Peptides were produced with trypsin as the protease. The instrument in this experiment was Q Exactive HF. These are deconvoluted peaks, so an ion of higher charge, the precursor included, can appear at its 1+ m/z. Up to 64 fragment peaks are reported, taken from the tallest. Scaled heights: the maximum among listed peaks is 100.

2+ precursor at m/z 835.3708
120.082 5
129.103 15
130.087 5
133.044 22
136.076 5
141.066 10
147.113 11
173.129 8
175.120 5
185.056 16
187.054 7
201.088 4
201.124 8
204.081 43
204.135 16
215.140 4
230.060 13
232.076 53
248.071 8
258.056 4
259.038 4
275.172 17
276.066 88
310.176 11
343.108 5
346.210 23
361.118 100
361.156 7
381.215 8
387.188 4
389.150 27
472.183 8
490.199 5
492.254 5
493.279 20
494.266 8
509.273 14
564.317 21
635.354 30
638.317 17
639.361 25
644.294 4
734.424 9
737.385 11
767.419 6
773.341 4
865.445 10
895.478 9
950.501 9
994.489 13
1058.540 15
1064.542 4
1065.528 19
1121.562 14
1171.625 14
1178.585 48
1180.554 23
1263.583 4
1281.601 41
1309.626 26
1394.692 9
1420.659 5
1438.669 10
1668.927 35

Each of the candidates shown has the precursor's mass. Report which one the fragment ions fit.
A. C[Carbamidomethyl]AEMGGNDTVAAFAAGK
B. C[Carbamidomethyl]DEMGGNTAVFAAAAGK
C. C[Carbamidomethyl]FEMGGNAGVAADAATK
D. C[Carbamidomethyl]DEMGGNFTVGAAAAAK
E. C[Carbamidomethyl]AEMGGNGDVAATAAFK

Choice A, C[Carbamidomethyl]AEMGGNDTVAAFAAGK. Ion types: b and y; matched: 16 for A, 8 for B, 1 for C, 3 for D and 9 for E.

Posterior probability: 99%
Assignments: 120.082 = imm. F | 129.103 = y1-18 | 130.087 = y1-17 | 133.044 = a1 | 147.113 = y1 | 173.129 = internal TV-28 | 201.088 = internal AE | 201.124 = internal TV | 204.081 = a2 | 204.135 = y2 | 232.076 = b2 | 275.172 = y3 | 343.108 = b3-18 | 346.210 = y4 | 361.118 = b3 | 387.188 = internal DTVA | 389.150 = internal AEMG | 493.279 = y5 | 564.317 = y6 | 635.354 = y7 | 734.424 = y8 | 950.501 = y10 | 1064.542 = y11 | 1121.562 = y12 | 1178.585 = y13 | 1309.626 = y14 | 1420.659 = y15-18 | 1438.669 = y15